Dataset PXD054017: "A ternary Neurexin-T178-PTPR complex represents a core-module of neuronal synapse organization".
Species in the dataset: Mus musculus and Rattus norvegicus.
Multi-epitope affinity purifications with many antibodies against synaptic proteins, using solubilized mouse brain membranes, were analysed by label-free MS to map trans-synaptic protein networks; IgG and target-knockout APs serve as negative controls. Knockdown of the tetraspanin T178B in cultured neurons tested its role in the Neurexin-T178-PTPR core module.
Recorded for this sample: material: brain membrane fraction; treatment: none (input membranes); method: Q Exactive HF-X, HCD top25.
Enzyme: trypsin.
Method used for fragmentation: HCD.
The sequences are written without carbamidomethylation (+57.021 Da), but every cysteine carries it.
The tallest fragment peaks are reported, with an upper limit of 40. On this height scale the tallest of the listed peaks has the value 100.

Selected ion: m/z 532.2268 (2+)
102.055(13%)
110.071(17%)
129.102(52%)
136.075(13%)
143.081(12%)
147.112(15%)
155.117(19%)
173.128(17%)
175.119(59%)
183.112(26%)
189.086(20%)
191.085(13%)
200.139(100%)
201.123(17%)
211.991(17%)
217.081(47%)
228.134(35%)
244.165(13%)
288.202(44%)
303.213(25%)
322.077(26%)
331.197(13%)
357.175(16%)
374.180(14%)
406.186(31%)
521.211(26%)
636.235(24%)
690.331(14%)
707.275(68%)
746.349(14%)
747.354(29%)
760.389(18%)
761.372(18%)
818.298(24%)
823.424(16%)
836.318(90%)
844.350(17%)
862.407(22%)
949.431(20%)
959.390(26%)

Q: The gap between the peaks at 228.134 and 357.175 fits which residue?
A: The peaks are 129.041 apart, matching glutamate (E) with residue mass 129.043.

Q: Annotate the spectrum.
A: 175.12 (y1 +R), 406.19 (y3 +AC), 521.21 (y4 +D), 636.24 (y5 +D), 707.28 (y6 +A), 836.32 (y7 +E), 228.13 (b2 +NL), 357.18 (b3 +E), 818.30 (y7-H2O), 200.14 (a2), 102.06 (E immonium)

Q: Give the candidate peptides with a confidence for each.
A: NLEADDACR
Assignment confidence: 0.99

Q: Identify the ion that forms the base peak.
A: The signal at m/z 200.139 is annotated a2: the first 2 residues (NL), charge 1+, minus CO.

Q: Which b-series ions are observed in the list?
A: b2 and b3.